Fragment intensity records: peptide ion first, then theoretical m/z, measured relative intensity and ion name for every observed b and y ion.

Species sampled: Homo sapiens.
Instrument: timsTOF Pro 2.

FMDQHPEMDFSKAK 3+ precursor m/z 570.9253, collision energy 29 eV
{279.1162, 312} = b2
{346.2449, 148} = y3
{394.1431, 247} = b3
{433.2769, 128} = y4
{443.1816, 201} = b7²⁺
{478.2313, 139} = y8²⁺
{522.2017, 128} = b4
{526.7577, 508} = y9²⁺
{566.2153, 159} = b9²⁺
{580.3453, 159} = y5
{595.2872, 206} = y10²⁺
{639.7495, 197} = b10²⁺
{659.2606, 148} = b5
{659.3165, 194} = y11²⁺
{695.3723, 185} = y6
{716.8299, 999} = y12²⁺
{756.3134, 97} = b6
{782.3502, 857} = y13²⁺
{782.8316, 239} = b13²⁺
{826.4128, 316} = y7
{885.3560, 261} = b7
{955.4553, 95} = y8
{1016.3964, 159} = b8
{1052.5081, 446} = y9
{1131.4233, 258} = b9
{1189.5670, 102} = y10
{1278.4918, 181} = b10

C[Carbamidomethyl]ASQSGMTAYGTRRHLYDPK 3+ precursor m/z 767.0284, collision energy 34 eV
{244.1656, 448} = y2
{319.1071, 392} = b3
{534.1977, 422} = b5
{703.3704, 314} = y11²⁺
{738.8890, 452} = y12²⁺
{772.3988, 323} = y6
{883.4438, 633} = y15²⁺
{926.9598, 564} = y16²⁺
{970.9464, 517} = b17²⁺
{990.9891, 254} = y17²⁺
{1028.4598, 999} = b18²⁺
{1034.5051, 822} = y18²⁺
{1070.0237, 400} = y19²⁺

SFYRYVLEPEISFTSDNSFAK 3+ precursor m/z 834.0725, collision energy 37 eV
{365.2183, 413} = y3
{452.2504, 172} = y4
{508.7378, 958} = y9²⁺
{554.2722, 785} = b4
{566.2933, 469} = y5
{578.2953, 696} = b9²⁺
{608.7958, 675} = y11²⁺
{642.8166, 544} = b10²⁺
{681.3203, 682} = y6
{721.8436, 586} = y13²⁺
{742.8746, 648} = b12²⁺
{768.3522, 523} = y7
{816.4039, 517} = b6
{816.4089, 338} = b13²⁺
{869.4000, 538} = y8
{929.4880, 999} = b7
{967.9622, 62} = b16²⁺
{1016.4683, 393} = y9
{1058.5305, 710} = b8
{1103.5004, 799} = y10
{1216.5845, 351} = y11
{1284.6259, 579} = b10
{1345.6271, 317} = y12
{1397.7100, 675} = b11
{1442.6798, 358} = y13

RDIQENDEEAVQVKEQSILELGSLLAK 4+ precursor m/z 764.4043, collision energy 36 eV
{513.2780, 817} = b4
{588.3715, 595} = y6
{650.2942, 682} = b11²⁺
{701.4556, 270} = y7
{756.3635, 444} = b6
{763.8577, 824} = b13²⁺
{830.4982, 738} = y8
{871.3904, 317} = b7
{943.5823, 460} = y9
{963.5671, 71} = y18²⁺
{999.9718, 904} = b17²⁺
{1000.4330, 619} = b8
{1056.5138, 999} = b18²⁺
{1056.6664, 238} = y10
{1143.6984, 579} = y11
{1200.5127, 389} = b10
{1271.7570, 769} = y12
{1299.5812, 500} = b11
{1427.6398, 531} = b12

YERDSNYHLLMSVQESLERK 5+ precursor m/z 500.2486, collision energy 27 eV
{316.6899, 626} = y5²⁺
{381.2112, 358} = y6²⁺
{432.2565, 547} = y3
{445.2405, 318} = y7²⁺
{464.6934, 646} = b7²⁺
{533.2228, 736} = b8²⁺
{538.2908, 736} = y9²⁺
{545.3406, 323} = y4
{564.2413, 616} = b4
{589.7649, 229} = b9²⁺
{603.8110, 492} = y10²⁺
{632.3726, 368} = y5
{646.3069, 999} = b10²⁺
{660.3530, 527} = y11²⁺
{711.8271, 731} = b11²⁺
{755.3432, 328} = b12²⁺
{761.4152, 204} = y6
{765.3162, 378} = b6
{889.4738, 229} = y7
{928.3795, 522} = b7
{988.5422, 278} = y8
{1065.4385, 288} = b8
{1075.5742, 383} = y9

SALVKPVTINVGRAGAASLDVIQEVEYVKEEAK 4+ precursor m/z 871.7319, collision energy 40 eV
{272.1605, 267} = b3
{371.2289, 414} = b4
{596.3766, 419} = b6
{604.3301, 252} = y5
{612.3113, 620} = y10²⁺
{668.4090, 580} = b13²⁺
{676.3406, 737} = y11²⁺
{703.3985, 338} = y6
{703.9276, 686} = b14²⁺
{732.8827, 600} = y12²⁺
{796.4927, 464} = b8
{846.9914, 575} = b18²⁺
{866.4618, 308} = y7
{909.5768, 192} = b9
{961.0469, 525} = b20²⁺
{995.5044, 540} = y8
{1010.5811, 999} = b21²⁺
{1023.6197, 146} = b10
{1039.5363, 242} = y19²⁺
{1067.1232, 651} = b22²⁺
{1094.5729, 500} = y9
{1131.1525, 469} = b23²⁺
{1223.6154, 530} = y10
{1351.6740, 323} = y11

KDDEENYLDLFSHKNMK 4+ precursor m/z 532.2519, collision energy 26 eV
{278.1533, 192} = y2
{309.1243, 400} = b5²⁺
{359.1561, 290} = b3
{446.2289, 216} = y7²⁺
{447.6774, 200} = b7²⁺
{488.1987, 416} = b4
{502.7709, 837} = y8²⁺
{520.2912, 256} = y4
{560.2844, 820} = y9²⁺
{616.8264, 999} = y10²⁺
{617.2413, 325} = b5
{657.3501, 213} = y5
{698.3581, 290} = y11²⁺
{731.2842, 352} = b6
{735.3252, 75} = b12²⁺
{744.3821, 99} = y6
{755.3796, 365} = y12²⁺
{891.4506, 205} = y7
{894.3476, 290} = b7
{1004.5346, 128} = y8
{1119.5615, 130} = y9

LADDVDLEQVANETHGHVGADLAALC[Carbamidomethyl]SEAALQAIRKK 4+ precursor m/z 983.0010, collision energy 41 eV
{185.1284, 226} = b2
{415.1823, 999} = b4
{428.7900, 184} = y7²⁺
{431.3089, 262} = y3
{464.3085, 181} = y8²⁺
{514.2507, 678} = b5
{544.3929, 250} = y4
{615.4301, 77} = y5
{629.2777, 505} = b6
{687.8798, 425} = y12²⁺
{742.3618, 357} = b7
{743.4886, 143} = y6
{744.4218, 345} = y13²⁺
{779.9403, 401} = y14²⁺
{825.8839, 181} = b15²⁺
{854.3947, 146} = b16²⁺
{856.5727, 113} = y7
{871.4044, 360} = b8
{872.0009, 277} = y16²⁺
{922.9241, 229} = b17²⁺
{927.6098, 161} = y8
{929.5144, 205} = y17²⁺
{972.4583, 327} = b18²⁺
{993.5437, 300} = y19²⁺
{998.6469, 294} = y9
{999.4630, 170} = b9
{1000.9691, 238} = b19²⁺
{1043.0779, 235} = y20²⁺
{1094.0011, 205} = b21²⁺
{1098.5314, 74} = b10
{1111.6073, 262} = y21²⁺
{1140.1180, 220} = y22²⁺
{1169.5685, 291} = b11
{1186.0616, 30} = b23²⁺
{1208.6476, 238} = y23²⁺
{1214.7216, 238} = y11
{1221.5802, 265} = b24²⁺
{1259.1714, 461} = y24²⁺
{1278.1223, 327} = b25²⁺
{1283.6113, 178} = b12

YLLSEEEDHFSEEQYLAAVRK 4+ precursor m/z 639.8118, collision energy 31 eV
{277.1547, 860} = b2
{303.2139, 313} = y2
{390.2387, 507} = b3
{402.2823, 561} = y3
{410.7556, 999} = y7²⁺
{473.3195, 487} = y4
{477.2708, 268} = b4
{544.3566, 720} = y5
{603.8275, 676} = y10²⁺
{647.3435, 383} = y11²⁺
{657.4406, 497} = y6
{720.8777, 736} = y12²⁺
{740.3174, 557} = b12²⁺
{789.4072, 561} = y13²⁺
{820.5040, 204} = y7
{846.9207, 507} = y14²⁺
{868.8679, 800} = b14²⁺
{911.4420, 418} = y15²⁺
{948.5625, 328} = y8
{975.9633, 462} = y16²⁺
{1040.4845, 567} = y17²⁺
{1077.6051, 45} = y9
{1084.0005, 720} = y18²⁺
{1127.5129, 109} = b19²⁺
{1293.6797, 174} = y11
{1440.7482, 591} = y12